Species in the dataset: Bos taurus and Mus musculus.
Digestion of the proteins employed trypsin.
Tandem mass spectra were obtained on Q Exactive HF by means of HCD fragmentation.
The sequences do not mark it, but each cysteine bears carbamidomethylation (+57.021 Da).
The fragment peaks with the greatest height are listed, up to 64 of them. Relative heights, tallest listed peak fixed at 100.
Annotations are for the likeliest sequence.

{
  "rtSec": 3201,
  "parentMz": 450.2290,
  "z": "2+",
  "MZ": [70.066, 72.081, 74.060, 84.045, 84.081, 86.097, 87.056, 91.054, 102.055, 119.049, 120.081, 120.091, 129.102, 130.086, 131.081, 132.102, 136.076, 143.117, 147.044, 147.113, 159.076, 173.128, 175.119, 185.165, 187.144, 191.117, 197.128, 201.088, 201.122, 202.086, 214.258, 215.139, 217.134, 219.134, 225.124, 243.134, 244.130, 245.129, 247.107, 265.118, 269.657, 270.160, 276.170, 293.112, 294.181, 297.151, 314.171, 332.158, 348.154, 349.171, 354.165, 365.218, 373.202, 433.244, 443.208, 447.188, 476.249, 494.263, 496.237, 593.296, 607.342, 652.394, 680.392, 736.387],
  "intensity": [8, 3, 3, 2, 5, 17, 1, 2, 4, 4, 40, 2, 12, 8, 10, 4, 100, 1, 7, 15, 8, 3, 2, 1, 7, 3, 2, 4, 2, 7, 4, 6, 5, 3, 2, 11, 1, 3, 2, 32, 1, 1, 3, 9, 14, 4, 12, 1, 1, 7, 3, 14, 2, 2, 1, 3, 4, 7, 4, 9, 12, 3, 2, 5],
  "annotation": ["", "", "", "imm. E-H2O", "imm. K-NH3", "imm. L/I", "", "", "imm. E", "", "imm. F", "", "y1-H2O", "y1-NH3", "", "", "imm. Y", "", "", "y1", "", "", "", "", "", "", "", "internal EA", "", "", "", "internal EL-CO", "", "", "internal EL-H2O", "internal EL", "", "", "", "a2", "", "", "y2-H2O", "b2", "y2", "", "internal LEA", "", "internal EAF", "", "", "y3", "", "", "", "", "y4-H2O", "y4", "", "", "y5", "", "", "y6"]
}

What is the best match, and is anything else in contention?
  YELEAFK | 99%

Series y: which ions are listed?
y1, y2, y3, y4, y5 and y6.